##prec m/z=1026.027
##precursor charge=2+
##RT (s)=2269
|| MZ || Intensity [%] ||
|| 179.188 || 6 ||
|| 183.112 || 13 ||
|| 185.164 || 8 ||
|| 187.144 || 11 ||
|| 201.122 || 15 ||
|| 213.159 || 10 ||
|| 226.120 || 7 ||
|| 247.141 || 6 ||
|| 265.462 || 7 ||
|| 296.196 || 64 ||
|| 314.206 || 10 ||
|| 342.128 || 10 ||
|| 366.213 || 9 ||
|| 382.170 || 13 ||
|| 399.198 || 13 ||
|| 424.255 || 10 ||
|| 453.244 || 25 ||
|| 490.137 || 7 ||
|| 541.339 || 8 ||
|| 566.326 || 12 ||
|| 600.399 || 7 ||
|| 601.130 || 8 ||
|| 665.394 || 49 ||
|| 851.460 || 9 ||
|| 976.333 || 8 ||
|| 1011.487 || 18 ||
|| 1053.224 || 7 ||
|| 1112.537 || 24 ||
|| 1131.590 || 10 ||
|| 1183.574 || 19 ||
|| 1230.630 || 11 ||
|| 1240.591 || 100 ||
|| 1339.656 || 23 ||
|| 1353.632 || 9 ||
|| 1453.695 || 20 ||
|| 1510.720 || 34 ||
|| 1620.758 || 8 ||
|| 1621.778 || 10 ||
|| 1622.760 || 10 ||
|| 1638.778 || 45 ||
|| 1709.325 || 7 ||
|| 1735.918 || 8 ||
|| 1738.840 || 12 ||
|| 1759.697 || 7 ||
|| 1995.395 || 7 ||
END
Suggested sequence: VTIVGAGNVGATC[Carbamidomethyl]ADVISYR[Dimethyl], probability 90%
Chemical formula: C88H147N25O29S
Calculated mass: 2050.0517 Da
Backbone bonds with an ion: 15 of 19
Protein: Malate dehydrogenase (mdh, A5FHP3)
Location: 3-22
Neutral mass: 2050.039 Da
Residues whose order the peaks leave open: V1-T2, G5-A6, A14-D15, Y19-R20
Annotation:
183.112	b2-H2O
185.164	internal-IV-CO
201.122	b2
213.159	internal-IV
296.196	b3-H2O
314.206	b3
366.213	y2
453.244	y3
566.326	y4
665.394	y5
851.460	y7
1011.487	y8
1112.537	y9
1183.574	y10
1240.591	y11
1339.656	y12
1453.695	y13
1510.720	y14
1620.758	y16-H2O
1638.778	y16

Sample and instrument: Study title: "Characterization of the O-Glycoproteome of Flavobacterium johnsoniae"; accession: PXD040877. In terms of species, the sample is from Flavobacterium johnsoniae UW101. Experimental condition: strain: UW101; material: soluble fraction; extract: SDS-PAGE gel bands, trypsin digest. Enzymatic digestion was performed using trypsin. The mass spectrometer was Orbitrap Fusion Lumos.